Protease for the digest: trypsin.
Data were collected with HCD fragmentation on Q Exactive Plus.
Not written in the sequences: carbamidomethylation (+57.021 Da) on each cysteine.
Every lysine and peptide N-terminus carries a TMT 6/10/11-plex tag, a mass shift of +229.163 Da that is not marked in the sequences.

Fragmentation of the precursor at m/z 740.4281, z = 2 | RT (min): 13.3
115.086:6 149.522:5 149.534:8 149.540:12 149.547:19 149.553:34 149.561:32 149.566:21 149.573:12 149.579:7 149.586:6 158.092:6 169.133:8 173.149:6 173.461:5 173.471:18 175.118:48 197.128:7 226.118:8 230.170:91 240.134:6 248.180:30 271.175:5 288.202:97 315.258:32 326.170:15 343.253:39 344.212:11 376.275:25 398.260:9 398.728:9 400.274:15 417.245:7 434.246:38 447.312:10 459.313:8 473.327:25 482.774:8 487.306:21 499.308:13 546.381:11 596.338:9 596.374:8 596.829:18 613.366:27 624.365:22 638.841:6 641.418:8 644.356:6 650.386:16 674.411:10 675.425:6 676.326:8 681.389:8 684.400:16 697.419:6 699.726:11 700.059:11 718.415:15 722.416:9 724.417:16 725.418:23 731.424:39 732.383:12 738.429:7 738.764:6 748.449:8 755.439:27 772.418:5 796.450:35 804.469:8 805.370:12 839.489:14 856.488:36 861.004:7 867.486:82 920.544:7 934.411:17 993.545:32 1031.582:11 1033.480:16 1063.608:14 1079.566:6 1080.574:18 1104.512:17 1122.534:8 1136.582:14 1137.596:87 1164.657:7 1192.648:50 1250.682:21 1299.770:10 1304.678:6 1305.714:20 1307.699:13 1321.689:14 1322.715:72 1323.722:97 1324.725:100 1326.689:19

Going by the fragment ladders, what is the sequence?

For precursor m/z 740.4281 and charge 2+: neutral mass 1478.842 Da.

y-ion ladder, read starting at the C-terminus, from H2O plus a proton (19.018):
y1 175.118: +156.100 = R
y2 288.202: +113.084 = L/I
y3 417.245: +129.043 = E
y5 613.366: +196.121 = tentatively P + V, order unknown
y6 684.400: +71.034 = A
y7 755.439: +71.039 = A
y8 856.488: +101.049 = T
y9 993.545: +137.057 = H
y10 1080.574: +87.029 = S
y11 1137.596: +57.022 = G
MH+ minus the last y ion: 342.25 = L/I with the terminal +229.16

b ladder as read from the N-terminus, with a proton (1.007) as the base:
b1 343.253: +342.246 = L/I with the terminal +229.16
b2 400.274: +57.021 = G
b3 487.306: +87.032 = S
b4 624.365: +137.059 = H
b5 725.418: +101.053 = T
b6 796.450: +71.032 = A
b7 867.486: +71.036 = A
b9 1063.608: +196.122 = tentatively P + V, order unknown
b10 1192.648: +129.040 = E
Remainder from the last b ion to MH+ minus water: 269.19 = tentatively L/I + R, order unknown

Partial sequence: LGSHTAA[196.122 Da]ELR. L stands for leucine or isoleucine, which have the same mass.

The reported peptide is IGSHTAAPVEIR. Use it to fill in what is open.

196.122 Da is PV, whose residues add up to 196.121.
Peptide mass: 1478.841 Da (calculated).

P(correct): 0.99
Peak labels:
y1-NH3: 158.092
internal PV-CO: 169.133
y1: 175.118
internal PV: 197.128
whole tag: 230.170
internal AAP: 240.134
y2-NH3: 271.175
y2: 288.202
a1: 315.258
internal PVE: 326.170
b1: 343.253
b6++: 398.728
b2: 400.274
y3: 417.245
b7++: 434.246
a3: 459.313
b8++: 482.774
b3: 487.306
y5-NH3: 596.338
a4: 596.374
b10++: 596.829
y5: 613.366
b4: 624.365
y6: 684.400
a5: 697.419
b5: 725.418
parent-H2O++: 731.424
y7: 755.439
b6: 796.450
a7: 839.489
y8: 856.488
b7: 867.486
y9: 993.545
b9: 1063.608
y10: 1080.574
y11: 1137.596
a10: 1164.657
b10: 1192.648